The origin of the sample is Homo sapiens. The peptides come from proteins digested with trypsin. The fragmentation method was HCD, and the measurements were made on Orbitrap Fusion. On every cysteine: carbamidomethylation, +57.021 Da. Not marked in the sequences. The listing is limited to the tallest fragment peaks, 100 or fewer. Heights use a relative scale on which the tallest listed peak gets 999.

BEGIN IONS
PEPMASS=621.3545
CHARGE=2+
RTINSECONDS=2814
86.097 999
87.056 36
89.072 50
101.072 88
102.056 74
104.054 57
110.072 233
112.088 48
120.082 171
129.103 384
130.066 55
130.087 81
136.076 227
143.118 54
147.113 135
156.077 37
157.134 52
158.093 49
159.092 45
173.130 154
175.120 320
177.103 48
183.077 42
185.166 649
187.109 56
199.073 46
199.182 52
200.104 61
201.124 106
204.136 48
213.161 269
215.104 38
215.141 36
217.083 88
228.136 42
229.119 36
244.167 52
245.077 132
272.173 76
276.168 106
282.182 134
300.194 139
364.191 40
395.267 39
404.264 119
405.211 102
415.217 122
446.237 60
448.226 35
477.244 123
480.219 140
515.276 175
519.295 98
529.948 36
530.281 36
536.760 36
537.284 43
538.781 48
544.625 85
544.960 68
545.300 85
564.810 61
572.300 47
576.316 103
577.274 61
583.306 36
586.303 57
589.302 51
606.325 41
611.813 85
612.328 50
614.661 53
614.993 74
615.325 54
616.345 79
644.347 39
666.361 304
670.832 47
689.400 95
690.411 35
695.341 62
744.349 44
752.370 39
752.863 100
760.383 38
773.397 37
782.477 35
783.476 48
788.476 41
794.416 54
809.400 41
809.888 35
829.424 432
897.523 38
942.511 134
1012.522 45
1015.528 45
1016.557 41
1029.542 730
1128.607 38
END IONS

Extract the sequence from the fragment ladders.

Precursor: m/z 621.3545; charge: 2+; neutral mass: 1240.694 Da.

Starting from water plus a proton (19.018), the y series reads from the C-terminus:
y1 175.120: +156.102 = R
y3 404.264: +229.144 = maybe K + T; order not shown
y4 519.295: +115.031 = D
y5 666.361: +147.066 = F
y6 829.424: +163.063 = Y
y7 942.511: +113.087 = L/I
y8 1029.542: +87.031 = S
y9 1128.607: +99.065 = V
Last y ion to MH+: 113.09 = L/I

b series, N-terminal residue first, counted from a proton (1.007):
b2 213.161: +212.154 = maybe L/I + V; order not shown
b3 300.194: +87.033 = S

The steps fix LVSLYFD{229.144}R, where a mass stands for residues that they leave open. Mass does not tell L from I, so L stands for either.

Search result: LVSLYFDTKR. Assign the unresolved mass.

Gap 229.144 -> TK (229.143)
Whole peptide: calculated 1240.682 Da, measured 1240.694.

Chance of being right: 0.99
Peak labels: 86.097 = imm. L/I, 1029.542 = y8, 185.166 = a2, 829.424 = y6, 175.120 = y1, 666.361 = y5, 213.161 = b2, 136.076 = imm. Y, 515.276 = y8^2, 120.082 = imm. F, 173.130 = int(SL-28), 300.194 = b3, 942.511 = y7, 282.182 = b3-18, 415.217 = y6^2, 404.264 = y3, 201.124 = int(SL), 519.295 = y4, 217.083 = int(DT), 564.810 = y9^2, 187.109 = int(VS), 158.093 = y1-17, 112.088 = imm. R-17, 199.073 = int(DT-18), 1012.522 = y8-17, 364.191 = int(SLY), 395.267 = b4-18, 1128.607 = y9